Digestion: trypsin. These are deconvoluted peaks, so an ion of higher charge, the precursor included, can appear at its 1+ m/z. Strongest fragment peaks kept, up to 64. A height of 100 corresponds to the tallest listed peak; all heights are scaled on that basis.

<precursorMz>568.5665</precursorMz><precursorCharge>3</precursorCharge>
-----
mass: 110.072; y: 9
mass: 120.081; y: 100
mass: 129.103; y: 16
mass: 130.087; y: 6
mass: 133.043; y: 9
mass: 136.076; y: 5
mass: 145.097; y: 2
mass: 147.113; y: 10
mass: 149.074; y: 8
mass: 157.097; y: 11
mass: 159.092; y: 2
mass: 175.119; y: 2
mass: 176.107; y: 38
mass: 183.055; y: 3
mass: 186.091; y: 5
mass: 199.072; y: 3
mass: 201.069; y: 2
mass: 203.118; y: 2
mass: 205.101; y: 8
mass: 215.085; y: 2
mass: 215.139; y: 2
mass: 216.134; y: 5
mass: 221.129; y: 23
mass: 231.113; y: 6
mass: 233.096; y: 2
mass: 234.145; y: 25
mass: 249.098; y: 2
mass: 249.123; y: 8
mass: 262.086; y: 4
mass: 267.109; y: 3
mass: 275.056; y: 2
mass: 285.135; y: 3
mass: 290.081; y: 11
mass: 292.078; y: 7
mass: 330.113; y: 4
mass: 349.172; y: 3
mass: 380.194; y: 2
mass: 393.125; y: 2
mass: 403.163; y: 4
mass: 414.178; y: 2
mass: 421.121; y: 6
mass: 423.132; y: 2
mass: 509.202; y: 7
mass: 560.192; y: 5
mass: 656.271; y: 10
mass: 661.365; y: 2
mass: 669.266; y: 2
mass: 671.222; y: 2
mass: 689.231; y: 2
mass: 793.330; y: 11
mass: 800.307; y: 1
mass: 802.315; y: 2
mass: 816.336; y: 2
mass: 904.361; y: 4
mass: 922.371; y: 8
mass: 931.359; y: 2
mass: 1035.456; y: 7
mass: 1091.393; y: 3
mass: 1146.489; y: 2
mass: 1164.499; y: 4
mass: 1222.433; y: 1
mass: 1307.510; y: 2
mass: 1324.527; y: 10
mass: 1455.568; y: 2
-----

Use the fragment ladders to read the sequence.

Precursor record: m/z 568.5665 | charge 3+ | neutral mass 1702.678 Da.

Starting from water plus a proton (19.018), the y series reads from the C-terminus:
y1 147.113: +128.095 = K
y2 234.145: +87.032 = S
y3 349.172: +115.027 = D
y4 509.202: +160.030 = C(+57.02)
y5 656.271: +147.069 = F
y6 793.330: +137.059 = H
y7 922.371: +129.041 = E
y8 1035.456: +113.085 = L/I
y9 1164.499: +129.043 = E
y10 1324.527: +160.028 = C(+57.02)
y11 1455.568: +131.041 = M
Step from the final y ion to the whole peptide (MH+): 248.12 = a gap that could be F + T

What the steps support is [gap 248.12]MC[+57.0215]ELEHFC[+57.0215]DSK; they leave the rest open. L stands for leucine or isoleucine, which have the same mass.

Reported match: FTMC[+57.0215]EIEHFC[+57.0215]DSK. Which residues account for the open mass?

248.12 Da is FT, whose residues add up to 248.116.
The peptide's calculated mass is 1702.679 Da.

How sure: 0.99
Identified fragments: [(110.072, "H immonium"), (120.081, "F immonium"), (129.103, "y(1)-H2O"), (130.087, "y(1)-NH3"), (133.043, "C(cam) immonium"), (147.113, "y(1)"), (205.101, "TM-CO internal"), (215.085, "TM-H2O internal"), (216.134, "y(2)-H2O"), (221.129, "a(2)"), (231.113, "b(2)-H2O"), (233.096, "TM internal"), (234.145, "y(2)"), (249.098, "EH-H2O internal"), (249.123, "b(2)"), (262.086, "C[+57.0215]E-CO internal"), (267.109, "EH internal"), (285.135, "HF internal"), (290.081, "C[+57.0215]E internal"), (292.078, "MC[+57.0215] internal"), (349.172, "y(3)"), (380.194, "IEH internal"), (393.125, "TMC[+57.0215] internal"), (403.163, "C[+57.0215]EI internal"), (414.178, "EHF internal"), (421.121, "MC[+57.0215]E internal"), (423.132, "FC[+57.0215]D internal"), (509.202, "y(4)"), (560.192, "HFC[+57.0215]D internal"), (656.271, "y(5)"), (793.330, "y(6)"), (904.361, "y(7)-H2O"), (922.371, "y(7)"), (1035.456, "y(8)"), (1146.489, "y(9)-H2O"), (1164.499, "y(9)"), (1307.510, "y(10)-NH3"), (1324.527, "y(10)"), (1455.568, "y(11)")]